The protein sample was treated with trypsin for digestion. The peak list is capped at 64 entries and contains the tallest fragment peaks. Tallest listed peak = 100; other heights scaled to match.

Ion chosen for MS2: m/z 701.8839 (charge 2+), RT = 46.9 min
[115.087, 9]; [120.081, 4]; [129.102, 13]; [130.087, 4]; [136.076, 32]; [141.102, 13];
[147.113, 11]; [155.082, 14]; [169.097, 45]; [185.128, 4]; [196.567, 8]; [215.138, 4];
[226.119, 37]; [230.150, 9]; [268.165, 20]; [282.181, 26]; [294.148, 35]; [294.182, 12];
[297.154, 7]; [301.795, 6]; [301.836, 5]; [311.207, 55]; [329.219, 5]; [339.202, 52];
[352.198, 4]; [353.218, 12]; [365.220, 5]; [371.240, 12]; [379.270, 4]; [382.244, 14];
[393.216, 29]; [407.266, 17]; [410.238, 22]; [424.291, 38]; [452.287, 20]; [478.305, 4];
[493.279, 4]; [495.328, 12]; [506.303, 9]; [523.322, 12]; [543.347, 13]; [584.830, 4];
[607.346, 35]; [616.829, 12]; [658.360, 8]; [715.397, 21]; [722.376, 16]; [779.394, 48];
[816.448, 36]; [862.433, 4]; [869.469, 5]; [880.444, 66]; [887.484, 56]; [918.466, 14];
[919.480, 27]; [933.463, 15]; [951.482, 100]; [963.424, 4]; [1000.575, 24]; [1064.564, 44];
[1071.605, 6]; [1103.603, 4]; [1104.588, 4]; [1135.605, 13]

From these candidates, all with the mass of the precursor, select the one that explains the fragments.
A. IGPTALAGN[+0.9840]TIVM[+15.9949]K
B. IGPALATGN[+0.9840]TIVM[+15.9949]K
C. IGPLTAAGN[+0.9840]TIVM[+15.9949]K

Answer: B
Matched b and y ions stand at 10 for A, 16 for B and 10 for C.

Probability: 0.99
Interpreted peaks:
147.113,y1 +K
294.148,y2 +M[+15.9949]
393.216,y3 +V
506.303,y4 +I
607.346,y5 +T
722.376,y6 +N[+0.9840]
779.394,y7 +G
880.444,y8 +T
951.482,y9 +A
1064.564,y10 +L
1135.605,y11 +A
616.829,y12++ +P
268.165,b3 +IGP
339.202,b4 +A
452.287,b5 +L
523.322,b6 +A
129.102,y1-H2O
130.087,y1-NH3
230.150,y2-CH4SO
329.219,y3-CH4SO
543.347,y5-CH4SO
715.397,y7-CH4SO
816.448,y8-CH4SO
862.433,y8-H2O
887.484,y9-CH4SO
933.463,y9-H2O
1071.605,y11-CH4SO
584.830,y12-CH4SO++
311.207,a4
424.291,a5
495.328,a6
141.102,internal-PA-CO
155.082,internal-GP
169.097,internal-PA
185.128,internal-AL
215.138,internal-TI
226.119,internal-GPA
282.181,internal-PAL
353.218,internal-PALA